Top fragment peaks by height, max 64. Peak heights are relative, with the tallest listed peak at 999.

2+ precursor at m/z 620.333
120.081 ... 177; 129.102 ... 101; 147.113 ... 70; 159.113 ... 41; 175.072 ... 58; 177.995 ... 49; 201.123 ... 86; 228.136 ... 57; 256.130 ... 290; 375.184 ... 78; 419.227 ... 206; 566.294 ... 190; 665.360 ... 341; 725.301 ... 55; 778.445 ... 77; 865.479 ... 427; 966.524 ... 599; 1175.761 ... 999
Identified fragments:
  120.081 imm F
  129.102 y1-H2O
  147.113 y1
  175.072 b2
  201.123 internal VT
  256.130 b3-H2O
  375.184 b4
  419.227 y4
  566.294 y5
  665.360 y6
  778.445 y7
  865.479 y8
  966.524 y9
Candidates:
- SSVTSIVFSANK, probability 99%
Backbone bonds with an ion: 8 of 11; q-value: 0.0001; From protein: Periodic tryptophan protein 2 homolog (LOC113506819, A0A7E5WX98); Position in protein: 431-442; Protein's organism: Trichoplusia ni; Precursor neutral mass: 1238.651 Da; Residues whose order the peaks leave open: S9-N11

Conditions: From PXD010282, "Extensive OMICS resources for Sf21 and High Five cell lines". Species listed for the study: Spodoptera frugiperda and Trichoplusia ni. Sample conditions: strain: High Five; material: cells; extract: tryptic peptides, high pH reversed-phase prefractionated; method: MaxQuant Andromeda peak list, HCD FTMS. Protein cleavage by trypsin. These are deconvoluted peaks, so an ion of higher charge, the precursor included, can appear at its 1+ m/z.